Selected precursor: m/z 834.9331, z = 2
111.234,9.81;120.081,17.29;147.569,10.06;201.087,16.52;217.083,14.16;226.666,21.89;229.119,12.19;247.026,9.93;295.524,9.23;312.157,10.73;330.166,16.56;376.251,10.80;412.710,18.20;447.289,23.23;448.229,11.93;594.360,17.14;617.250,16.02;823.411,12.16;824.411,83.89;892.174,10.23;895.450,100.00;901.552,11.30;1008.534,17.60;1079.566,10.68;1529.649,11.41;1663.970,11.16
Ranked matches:
1. [TMTpro]-AAFDDAIAELDTL [99%]
Intensity explained: 66%
Taxon: Homo sapiens
Specificity: one end was not made by the enzyme
Residues whose order the peaks leave open: E9-L13
Marked peaks: 376.251: b1; 447.289: b2; 594.360: b3; 824.411: b5; 895.450: b6; 1008.534: b7; 1079.566: b8; 330.166: y3-18; 201.087: internal AE; 217.083: internal DT; 229.119: internal LD; 120.081: F immonium

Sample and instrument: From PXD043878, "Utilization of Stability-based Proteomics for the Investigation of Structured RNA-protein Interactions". The sample is from Homo sapiens. Sample details: strain: LNCaP; material: nuclear lysate. Cleaved with trypsin. Fragmentation was carried out by HCD, with Orbitrap Exploris 480 as the instrument.